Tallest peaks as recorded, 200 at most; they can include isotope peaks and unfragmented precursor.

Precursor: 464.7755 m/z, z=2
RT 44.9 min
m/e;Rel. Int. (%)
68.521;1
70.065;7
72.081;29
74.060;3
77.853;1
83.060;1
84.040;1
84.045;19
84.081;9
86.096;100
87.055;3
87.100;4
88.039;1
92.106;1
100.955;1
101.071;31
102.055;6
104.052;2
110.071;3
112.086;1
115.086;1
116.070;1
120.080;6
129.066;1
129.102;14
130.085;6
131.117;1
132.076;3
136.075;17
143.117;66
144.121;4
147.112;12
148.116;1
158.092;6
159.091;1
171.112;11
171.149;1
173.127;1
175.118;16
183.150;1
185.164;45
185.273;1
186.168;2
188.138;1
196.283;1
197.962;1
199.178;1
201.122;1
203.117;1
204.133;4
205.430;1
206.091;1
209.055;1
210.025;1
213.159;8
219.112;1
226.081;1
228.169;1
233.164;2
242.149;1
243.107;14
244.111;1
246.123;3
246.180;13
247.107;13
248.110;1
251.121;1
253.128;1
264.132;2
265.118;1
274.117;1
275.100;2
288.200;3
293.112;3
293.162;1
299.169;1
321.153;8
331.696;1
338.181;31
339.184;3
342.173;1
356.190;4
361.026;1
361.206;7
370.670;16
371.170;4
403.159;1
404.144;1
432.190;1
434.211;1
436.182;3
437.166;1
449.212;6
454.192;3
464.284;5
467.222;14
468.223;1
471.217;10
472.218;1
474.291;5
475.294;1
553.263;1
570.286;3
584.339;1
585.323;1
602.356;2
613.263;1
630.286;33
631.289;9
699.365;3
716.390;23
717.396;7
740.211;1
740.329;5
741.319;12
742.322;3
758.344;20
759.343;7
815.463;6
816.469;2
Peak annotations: imm. V (72.081), imm. Q-NH3 (84.045), imm. K-NH3 (84.081), imm. L/I (86.096), imm. N (87.055), imm. L/I 13C (87.100), imm. D (88.039), imm. Q (101.071), y1-H2O (129.102), y1-NH3 (130.085), y1 (147.112), y1 13C (148.116), a2 (185.164), a2 13C (186.168), b2 (213.159), y2-H2O (228.169), y2 (246.180), y5-NH3^2 (293.162), internal-VNQ (342.173), internal-NQL (356.190), y3 (361.206), internal-NQLD (471.217), internal-NQLD 13C (472.218), y4 (474.291), y4 13C (475.294), y5-H2O (584.339), y5-NH3 (585.323), y6-NH3 (699.365), y6 (716.390), y6 13C (717.396), y7 (815.463), y7 13C (816.469)
ID: LVNQLDVK [99%]
Formula: C41H73N11O13
Source protein: Mitochondrial proton/calcium exchanger protein (MEDL_37658, A0A8S3T1Q3)
Neutral mass: 927.536 Da
Order taken from the database: N3-Q4

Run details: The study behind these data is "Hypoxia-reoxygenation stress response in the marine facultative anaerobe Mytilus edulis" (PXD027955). Sample from Mytilus edulis. Conditions of this sample: material: digestive gland mitochondria; extract: phosphoprotein enrichment; treatment: hypoxia-reoxygenation (10 min anoxia, 15 min reoxygenation). The protease here was trypsin. Spectra were acquired on Q Exactive.